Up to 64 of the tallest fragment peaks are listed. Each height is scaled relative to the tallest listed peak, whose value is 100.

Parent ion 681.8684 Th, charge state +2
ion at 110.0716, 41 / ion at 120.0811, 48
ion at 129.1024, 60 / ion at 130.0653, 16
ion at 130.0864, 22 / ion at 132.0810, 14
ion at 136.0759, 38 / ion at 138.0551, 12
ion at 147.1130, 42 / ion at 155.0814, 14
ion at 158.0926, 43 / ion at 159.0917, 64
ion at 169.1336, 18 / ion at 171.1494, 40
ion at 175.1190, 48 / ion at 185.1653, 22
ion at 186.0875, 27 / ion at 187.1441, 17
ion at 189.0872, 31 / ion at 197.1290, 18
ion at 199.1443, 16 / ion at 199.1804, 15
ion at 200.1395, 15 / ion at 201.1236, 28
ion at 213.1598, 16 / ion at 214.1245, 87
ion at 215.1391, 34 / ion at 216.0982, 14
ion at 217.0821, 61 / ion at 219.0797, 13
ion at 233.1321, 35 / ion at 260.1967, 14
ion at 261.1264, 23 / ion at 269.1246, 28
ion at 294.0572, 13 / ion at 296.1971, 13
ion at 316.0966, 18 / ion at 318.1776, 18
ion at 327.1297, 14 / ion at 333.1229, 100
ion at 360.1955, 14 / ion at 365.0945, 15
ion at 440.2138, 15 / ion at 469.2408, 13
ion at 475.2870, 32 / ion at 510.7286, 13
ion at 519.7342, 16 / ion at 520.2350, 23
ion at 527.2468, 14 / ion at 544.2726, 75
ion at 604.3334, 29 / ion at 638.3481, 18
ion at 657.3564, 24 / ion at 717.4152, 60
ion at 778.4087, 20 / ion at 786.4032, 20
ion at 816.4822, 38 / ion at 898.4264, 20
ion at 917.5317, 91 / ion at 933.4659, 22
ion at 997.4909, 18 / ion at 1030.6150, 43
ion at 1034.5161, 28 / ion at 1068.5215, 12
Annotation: 147.1130 is y1 +K | 260.1967 is y2 +I | 475.2870 is y4 +NT | 604.3334 is y5 +E | 717.4152 is y6 +L | 816.4822 is y7 +V | 917.5317 is y8 +T | 1030.6150 is y9 +I | 186.0875 is b2 +NA | 333.1229 is b3 +M[+15.9949] | 129.1024 is y1-H2O | 130.0864 is y1-NH3 | 269.1246 is b3-CH4SO | 316.0966 is b3-NH3 | 158.0926 is a2
Ranked matches: {"NAM[+15.9949]ITVLENTIK": "very high, 99%"}
Mods: oxidation on M3
Matched intensity: 34%
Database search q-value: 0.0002
Species: Homo sapiens
Residues whose order the peaks leave open: N1-A2, N9-T10

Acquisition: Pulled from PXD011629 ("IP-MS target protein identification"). Conditions of this sample: material: SDS-PAGE gel band of immunoprecipitate; treatment: immunoprecipitation with monoclonal antibody; extract: antibody pull-down, in-gel digest. The digest was prepared with trypsin. Fragmentation type: HCD.